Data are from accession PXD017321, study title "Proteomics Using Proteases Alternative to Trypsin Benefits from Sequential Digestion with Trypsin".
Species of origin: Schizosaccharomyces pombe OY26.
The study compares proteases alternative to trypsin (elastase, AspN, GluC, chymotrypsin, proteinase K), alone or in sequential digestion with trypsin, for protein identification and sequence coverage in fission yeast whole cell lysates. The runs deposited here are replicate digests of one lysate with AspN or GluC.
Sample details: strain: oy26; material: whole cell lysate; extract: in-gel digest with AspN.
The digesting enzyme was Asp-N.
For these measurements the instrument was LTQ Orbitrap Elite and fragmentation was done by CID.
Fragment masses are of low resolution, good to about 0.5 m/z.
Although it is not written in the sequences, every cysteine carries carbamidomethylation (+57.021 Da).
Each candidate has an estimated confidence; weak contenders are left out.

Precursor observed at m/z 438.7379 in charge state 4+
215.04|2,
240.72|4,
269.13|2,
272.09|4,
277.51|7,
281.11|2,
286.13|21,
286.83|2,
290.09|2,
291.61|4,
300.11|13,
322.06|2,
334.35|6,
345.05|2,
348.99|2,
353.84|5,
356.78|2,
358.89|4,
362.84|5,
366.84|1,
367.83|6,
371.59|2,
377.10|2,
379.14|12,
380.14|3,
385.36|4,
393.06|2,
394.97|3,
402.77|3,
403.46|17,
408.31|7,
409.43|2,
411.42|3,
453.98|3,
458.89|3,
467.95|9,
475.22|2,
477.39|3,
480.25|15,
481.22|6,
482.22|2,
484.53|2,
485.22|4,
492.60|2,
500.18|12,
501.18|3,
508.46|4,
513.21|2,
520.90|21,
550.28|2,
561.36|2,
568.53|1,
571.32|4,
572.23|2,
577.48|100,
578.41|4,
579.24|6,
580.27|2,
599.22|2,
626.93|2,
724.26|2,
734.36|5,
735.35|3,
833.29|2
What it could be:
- DRNNVITYLKKATSE (strong, 90%)
PTMs: none | Formula: C75H126N22O26 | Theoretical neutral mass: 1750.9214 Da | Error: +0.6 ppm | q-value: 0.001 | Organism: Schizosaccharomyces pombe | Stretches of unproven order: D1-R2, T7-E15
Matched peaks: 272.09 b_2+ | 300.11 b_5++ | 500.18 b_4+ | 501.18 b_4+ M+1 | 520.90 y_9++ | 577.48 y_10++ | 599.22 b_5+